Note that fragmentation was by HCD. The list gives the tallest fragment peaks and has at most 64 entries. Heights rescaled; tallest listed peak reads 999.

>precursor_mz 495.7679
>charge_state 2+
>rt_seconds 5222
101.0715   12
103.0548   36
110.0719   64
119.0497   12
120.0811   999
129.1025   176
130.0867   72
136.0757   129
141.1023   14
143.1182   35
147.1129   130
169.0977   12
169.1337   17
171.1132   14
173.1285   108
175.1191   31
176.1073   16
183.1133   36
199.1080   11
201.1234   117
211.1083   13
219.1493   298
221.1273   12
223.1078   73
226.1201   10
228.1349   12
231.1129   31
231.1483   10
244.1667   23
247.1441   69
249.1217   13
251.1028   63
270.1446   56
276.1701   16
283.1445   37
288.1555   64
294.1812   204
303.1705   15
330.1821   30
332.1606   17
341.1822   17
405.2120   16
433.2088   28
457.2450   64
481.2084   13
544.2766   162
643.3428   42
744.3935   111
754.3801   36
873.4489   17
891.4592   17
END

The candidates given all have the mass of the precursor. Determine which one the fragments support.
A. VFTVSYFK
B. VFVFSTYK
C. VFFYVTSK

A

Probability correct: 99%
Labelled peaks: 120.0811 is F immonium | 129.1025 is y1-H2O | 130.0867 is y1-NH3 | 136.0757 is Y immonium | 147.1129 is y1 | 173.1285 is int TV-CO | 183.1133 is int TV-H2O | 201.1234 is int TV | 219.1493 is a2 | 221.1273 is int FT-CO | 223.1078 is int SY-CO | 231.1129 is int FT-H2O | 247.1441 is b2 | 249.1217 is int FT | 251.1028 is int SY | 270.1446 is int TVS-H2O | 276.1701 is y2-H2O | 288.1555 is int TVS | 294.1812 is y2 | 330.1821 is b3-H2O | 457.2450 is y3 | 544.2766 is y4 | 643.3428 is y5 | 744.3935 is y6 | 873.4489 is y7-H2O | 891.4592 is y7